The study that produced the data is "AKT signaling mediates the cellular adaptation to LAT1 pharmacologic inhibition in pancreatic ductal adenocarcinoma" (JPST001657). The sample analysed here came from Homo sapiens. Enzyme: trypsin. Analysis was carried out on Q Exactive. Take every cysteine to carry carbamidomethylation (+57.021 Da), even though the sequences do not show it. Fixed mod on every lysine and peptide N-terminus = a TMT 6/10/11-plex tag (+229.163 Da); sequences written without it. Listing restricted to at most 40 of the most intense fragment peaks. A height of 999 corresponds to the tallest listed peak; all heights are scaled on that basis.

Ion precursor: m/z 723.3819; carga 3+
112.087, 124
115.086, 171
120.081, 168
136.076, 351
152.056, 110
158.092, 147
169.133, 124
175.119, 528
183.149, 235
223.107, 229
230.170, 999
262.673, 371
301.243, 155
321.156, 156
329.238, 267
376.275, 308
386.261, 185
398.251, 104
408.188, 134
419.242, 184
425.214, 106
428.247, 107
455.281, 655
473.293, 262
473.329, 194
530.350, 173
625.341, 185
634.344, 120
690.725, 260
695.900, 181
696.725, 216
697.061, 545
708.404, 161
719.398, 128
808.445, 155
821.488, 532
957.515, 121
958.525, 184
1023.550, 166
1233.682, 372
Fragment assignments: 175.119: y1 +R, 425.214: y3 +SY, 708.404: y6 +GLI, 821.488: y7 +L, 1023.550: y9 +SD, 1233.682: y11 +PL, 808.445: y14^2 +PER, 329.238: b1 +V, 386.261: b2 +G, 158.092: y1-17, 321.156: y2-17, 408.188: y3-17, 455.281: b3-98, 419.242: b6-98^2, 625.341: b10-98^2, 301.243: a1, 690.725: parent-98^3, 112.087: immonium R-17, 136.076: immonium Y, 230.170: tag ion
Best candidate: VGS[+79.9663]PERPLSDLGLISYR (prob. 99%)
Mods: phosphorylation on S3
Elemental formula: C90[13C]4H156N24[15N]O31P
Error: -0.1 ppm
Matched intensity: 59%
Cleavages seen: 9 of 16
Protein: Histone acetyltransferase KAT7 (KAT7, O95251)
Residues: 504-520
Species: Homo sapiens
Observed mass: 2167.124 Da
Order not shown by the fragments: P4-R6, P7-L8, S9-D10, G12-I14, S15-Y16